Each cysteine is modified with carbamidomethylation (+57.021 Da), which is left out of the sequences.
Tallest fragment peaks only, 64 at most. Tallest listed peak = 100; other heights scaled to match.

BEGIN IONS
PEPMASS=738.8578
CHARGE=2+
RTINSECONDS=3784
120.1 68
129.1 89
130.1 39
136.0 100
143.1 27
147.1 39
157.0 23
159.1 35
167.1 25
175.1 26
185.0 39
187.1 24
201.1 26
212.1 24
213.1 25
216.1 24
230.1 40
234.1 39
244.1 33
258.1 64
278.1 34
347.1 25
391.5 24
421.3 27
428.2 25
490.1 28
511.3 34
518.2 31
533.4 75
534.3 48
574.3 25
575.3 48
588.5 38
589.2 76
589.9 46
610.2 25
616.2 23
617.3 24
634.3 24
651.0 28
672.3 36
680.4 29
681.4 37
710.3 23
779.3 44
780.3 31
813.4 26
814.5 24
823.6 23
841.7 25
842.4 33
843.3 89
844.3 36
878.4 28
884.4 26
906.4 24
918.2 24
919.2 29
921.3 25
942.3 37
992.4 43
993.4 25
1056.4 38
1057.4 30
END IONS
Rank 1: SGLYNVYM(+15.99)DAISK, 99%
Elemental formula: C65H101N15O22S
Calculated mass: 1475.6966 Da
Precursor error: +3.0 ppm
Bonds covered: 9 of 12
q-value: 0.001
Protein match: Dolichyl-diphosphooligosaccharide--protein glycosyltransferase subunit 1 (A0A913YBF1)
Protein positions: 486-498
Organism: Exaiptasia diaphana
Measured neutral mass: 1475.701 Da
Residues whose order the peaks leave open: S1-L3, D9-A10
Fragment ions: 136.0 immonium Y; 129.1 y1-H2O; 843.3 y7; 533.4 y5; 258.1 b3; 779.3 b7-H2O; 230.1 a3; 147.1 y1; 234.1 y2; 1056.4 y9; 942.3 y8; 844.3 y7 iso1; 518.2 b5-NH3; 1057.4 y9 iso1; 680.4 y6; 421.3 b4; 347.1 y3; 610.2 y10++; 634.3 b6; 216.1 y2-H2O; 617.3 b6-NH3; 616.2 b6-H2O

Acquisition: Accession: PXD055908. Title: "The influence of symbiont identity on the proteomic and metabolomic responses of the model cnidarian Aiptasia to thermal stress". Species sampled: Exaiptasia diaphana. Sample conditions: material: host tissue fraction (symbionts removed). Protein cleavage by trypsin. The peptide ions were fragmented by HCD; the mass spectrometer was Orbitrap Fusion Lumos. MS2 resolution: low (0.5 m/z tolerance).